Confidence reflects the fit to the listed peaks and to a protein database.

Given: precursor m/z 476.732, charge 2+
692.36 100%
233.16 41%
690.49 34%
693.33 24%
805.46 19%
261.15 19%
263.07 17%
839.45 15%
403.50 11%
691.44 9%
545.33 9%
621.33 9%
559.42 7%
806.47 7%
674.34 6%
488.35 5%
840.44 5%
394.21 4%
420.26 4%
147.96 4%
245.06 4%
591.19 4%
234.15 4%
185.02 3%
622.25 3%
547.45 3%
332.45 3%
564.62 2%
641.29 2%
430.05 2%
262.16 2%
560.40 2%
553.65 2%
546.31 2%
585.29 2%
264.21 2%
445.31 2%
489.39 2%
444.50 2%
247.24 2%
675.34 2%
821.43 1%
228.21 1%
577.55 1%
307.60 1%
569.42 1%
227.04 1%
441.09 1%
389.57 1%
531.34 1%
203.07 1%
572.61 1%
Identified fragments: 147.96 is y1 +E | 263.07 is y2 +D | 394.21 is y3 +M | 621.33 is y5 +RA | 692.36 is y6 +A | 839.45 is y7 +F | 420.26 is y7^2 | 261.15 is b2 +LF | 488.35 is b4 +AR | 559.42 is b5 +A | 690.49 is b6 +M | 805.46 is b7 +D | 403.50 is b7^2 | 245.06 is y2-H2O | 674.34 is y6-H2O | 233.16 is a2 | 489.39 is b4 isotope | 560.40 is b5 isotope | 622.25 is y5 isotope | 691.44 is b6 isotope | 693.33 is y6 isotope | 806.47 is b7 isotope | 840.44 is y7 isotope
Peptide call: LFARAMDE
Confidence: firm
Modified residues: none
Calculated mass: 951.4484 Da
Intensity explained: 85%
Bonds covered: 7 of 7
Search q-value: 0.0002
Species: Schizosaccharomyces pombe
Observed mass: 951.449 Da
Stretches of unproven order: none

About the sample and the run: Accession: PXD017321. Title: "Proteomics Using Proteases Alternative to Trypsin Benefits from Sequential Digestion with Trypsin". The sample originates from Schizosaccharomyces pombe OY26. Acquisition: CID on LTQ Orbitrap Elite. Expect fragment mass errors of up to 0.5 m/z.